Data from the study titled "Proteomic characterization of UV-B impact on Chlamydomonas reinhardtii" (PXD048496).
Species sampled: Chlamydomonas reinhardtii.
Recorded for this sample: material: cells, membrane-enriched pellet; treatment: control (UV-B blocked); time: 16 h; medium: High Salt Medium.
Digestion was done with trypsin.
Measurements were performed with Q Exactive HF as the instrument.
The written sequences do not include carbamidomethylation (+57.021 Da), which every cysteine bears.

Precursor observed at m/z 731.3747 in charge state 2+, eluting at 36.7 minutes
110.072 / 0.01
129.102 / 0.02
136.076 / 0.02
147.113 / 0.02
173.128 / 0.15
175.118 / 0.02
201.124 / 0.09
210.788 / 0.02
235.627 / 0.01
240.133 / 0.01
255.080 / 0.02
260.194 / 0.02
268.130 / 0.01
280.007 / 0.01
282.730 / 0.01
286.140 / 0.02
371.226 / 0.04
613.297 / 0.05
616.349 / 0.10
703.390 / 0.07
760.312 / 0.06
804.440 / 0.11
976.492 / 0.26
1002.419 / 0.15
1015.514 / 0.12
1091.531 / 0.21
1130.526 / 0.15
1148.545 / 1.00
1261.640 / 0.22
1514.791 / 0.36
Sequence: SILGDGDTSNLEIK
Match confidence: 0.99
PTMs: none; Monoisotopic mass: 1460.7359 Da; Mass error: -0.7 ppm; Explained intensity: 71%; Backbone bonds with an ion: 8 of 13; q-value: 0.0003; Protein match: Heat shock protein 90B (HSP90B, A0A220IUF1); Location: 120-133; Taxon: Chlamydomonas reinhardtii; Precursor neutral mass: 1460.735 Da; Residues the ladder does not order: S1-I2, G6-D7, S9-E12
Ions assigned:
110.072 / 0.01 ?
129.102 / 0.02 y1-H2O
136.076 / 0.02 ?
147.113 / 0.02 y1
173.128 / 0.15 a2
175.118 / 0.02 ?
201.124 / 0.09 b2
210.788 / 0.02 ?
235.627 / 0.01 ?
240.133 / 0.01 ?
255.080 / 0.02 ?
260.194 / 0.02 y2
268.130 / 0.01 ?
280.007 / 0.01 ?
282.730 / 0.01 ?
286.140 / 0.02 internal LGD
371.226 / 0.04 b4
613.297 / 0.05 ?
616.349 / 0.10 ?
703.390 / 0.07 y6
760.312 / 0.06 ?
804.440 / 0.11 y7
976.492 / 0.26 y9
1002.419 / 0.15 ?
1015.514 / 0.12 ?
1091.531 / 0.21 y10
1130.526 / 0.15 y11-H2O
1148.545 / 1.00 y11
1261.640 / 0.22 y12
1514.791 / 0.36 ?